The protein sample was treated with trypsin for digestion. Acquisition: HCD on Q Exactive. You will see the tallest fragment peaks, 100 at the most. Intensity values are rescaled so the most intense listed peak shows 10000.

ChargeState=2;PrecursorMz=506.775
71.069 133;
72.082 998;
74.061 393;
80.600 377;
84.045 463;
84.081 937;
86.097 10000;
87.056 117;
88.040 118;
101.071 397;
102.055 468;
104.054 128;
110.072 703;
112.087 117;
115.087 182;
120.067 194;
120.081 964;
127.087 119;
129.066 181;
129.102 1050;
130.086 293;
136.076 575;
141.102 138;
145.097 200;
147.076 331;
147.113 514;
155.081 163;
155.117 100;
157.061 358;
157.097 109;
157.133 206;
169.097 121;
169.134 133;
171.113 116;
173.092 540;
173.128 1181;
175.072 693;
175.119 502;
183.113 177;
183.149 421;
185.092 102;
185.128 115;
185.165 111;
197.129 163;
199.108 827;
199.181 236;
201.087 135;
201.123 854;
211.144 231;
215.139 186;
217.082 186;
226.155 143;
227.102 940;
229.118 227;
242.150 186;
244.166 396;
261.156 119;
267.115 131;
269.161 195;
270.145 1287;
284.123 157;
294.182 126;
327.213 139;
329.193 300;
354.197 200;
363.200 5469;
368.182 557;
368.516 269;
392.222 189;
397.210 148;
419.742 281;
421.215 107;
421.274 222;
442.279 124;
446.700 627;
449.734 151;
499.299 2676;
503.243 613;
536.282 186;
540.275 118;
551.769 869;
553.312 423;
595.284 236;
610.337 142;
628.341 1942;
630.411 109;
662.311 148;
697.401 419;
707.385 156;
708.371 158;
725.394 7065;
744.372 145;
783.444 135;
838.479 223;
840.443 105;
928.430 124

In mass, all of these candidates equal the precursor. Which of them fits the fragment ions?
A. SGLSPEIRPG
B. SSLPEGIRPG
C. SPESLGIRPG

Selected: B, SSLPEGIRPG.

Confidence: 99%
Labelled peaks: 173.092 is y2+ | 329.193 is y3+ | 442.279 is y4+ | 499.299 is y5+ | 628.341 is y6+ | 725.394 is y7+ | 363.200 is y7++ | 838.479 is y8+ | 419.742 is y8++ | 175.072 is b2+ | 155.081 is y2-H2O+ | 610.337 is y6-H2O+ | 707.385 is y7-H2O+ | 708.371 is y7-NH3+ | 354.197 is y7-H2O++ | 157.061 is b2-H2O+ | 270.145 is b3-H2O+ | 147.076 is a2+ | 171.113 is internal GI | 173.128 is internal SL-CO | 183.113 is internal SL-H2O | 183.149 is internal LP-CO | 199.108 is internal PE-CO | 201.123 is internal SL | 211.144 is internal LP | 227.102 is internal PE | 284.123 is internal PEG | 327.213 is internal GIR | 397.210 is internal LPEG | 553.312 is internal PEGIR | 84.045 is Imm-E-H2O | 86.097 is Imm-L/I | 102.055 is Imm-E | 112.087 is Imm-R-NH3